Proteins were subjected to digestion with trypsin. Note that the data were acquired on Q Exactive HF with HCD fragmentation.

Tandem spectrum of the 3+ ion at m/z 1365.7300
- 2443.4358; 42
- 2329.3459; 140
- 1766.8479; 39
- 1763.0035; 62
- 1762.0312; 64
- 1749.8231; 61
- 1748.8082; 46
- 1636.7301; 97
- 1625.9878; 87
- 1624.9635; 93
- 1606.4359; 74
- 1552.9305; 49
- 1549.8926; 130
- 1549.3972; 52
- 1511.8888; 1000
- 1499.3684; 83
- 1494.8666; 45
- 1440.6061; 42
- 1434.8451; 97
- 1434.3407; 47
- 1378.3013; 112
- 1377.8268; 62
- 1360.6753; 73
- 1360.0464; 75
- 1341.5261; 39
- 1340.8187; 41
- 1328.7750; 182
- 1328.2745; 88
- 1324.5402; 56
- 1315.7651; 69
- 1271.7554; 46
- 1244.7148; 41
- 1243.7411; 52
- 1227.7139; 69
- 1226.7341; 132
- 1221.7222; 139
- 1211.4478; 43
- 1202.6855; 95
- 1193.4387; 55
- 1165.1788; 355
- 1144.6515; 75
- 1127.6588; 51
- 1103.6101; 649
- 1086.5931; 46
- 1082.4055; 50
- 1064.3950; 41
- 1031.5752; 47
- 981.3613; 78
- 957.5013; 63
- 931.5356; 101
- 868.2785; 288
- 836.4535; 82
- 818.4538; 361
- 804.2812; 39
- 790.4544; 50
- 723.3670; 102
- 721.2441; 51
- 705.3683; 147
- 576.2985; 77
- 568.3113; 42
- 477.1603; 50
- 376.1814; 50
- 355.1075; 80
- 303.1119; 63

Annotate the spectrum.
1511.8888 = y14, 1103.6101 = y10, 818.4538 = y7-H2O, 1165.1788 = y22++, 868.2785 = b6-NH3, 1328.7750 = y25++ isotope, 705.3683 = y6-H2O, 2329.3459 = y22, 1221.7222 = y23++, 1549.8926 = y29++ isotope, 723.3670 = y6, 931.5356 = y8-H2O, 1434.8451 = y27++ isotope, 1636.7301 = b13-NH3, 1202.6855 = y11, 1624.9635 = y15, 1328.2745 = y25++, 836.4535 = y7, 981.3613 = b7-NH3, 576.2985 = y5, 1360.0464 = precursor-NH3+++, 1315.7651 = y12, 1762.0312 = y16, 303.1119 = b2, 1377.8268 = y26++, 1749.8231 = b14-NH3, 1324.5402 = b10-NH3, 1549.3972 = y29++, 721.2441 = b5-NH3, 376.1814 = y3, 477.1603 = b3, 1082.4055 = b8-NH3, 1434.3407 = y27++, 1748.8082 = b14-H2O, 1086.5931 = y10-NH3, 1494.8666 = y14-NH3, 1211.4478 = b9-NH3, 568.3113 = internal PGALTQ, 1440.6061 = b11, 1766.8479 = b14

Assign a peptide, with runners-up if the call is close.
{"QC[Propionamide]C[Propionamide]FNM[Oxidation]LTELVNVLPGALTQHIPVLVPGIIFSLNDK": "99%"}

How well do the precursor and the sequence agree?
The calculated m/z comes out at 1365.7208, for an error of +6.7 ppm.

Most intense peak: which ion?
The m/z 1511.8888 peak is y14, meaning the last 14 residues (PVLVPGIIFSLNDK), charge 1+.

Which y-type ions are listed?
y3, y5, y6, y7, y10, y11, y12, y14, y15, y16, y22, y23, y25, y26, y27 and y29.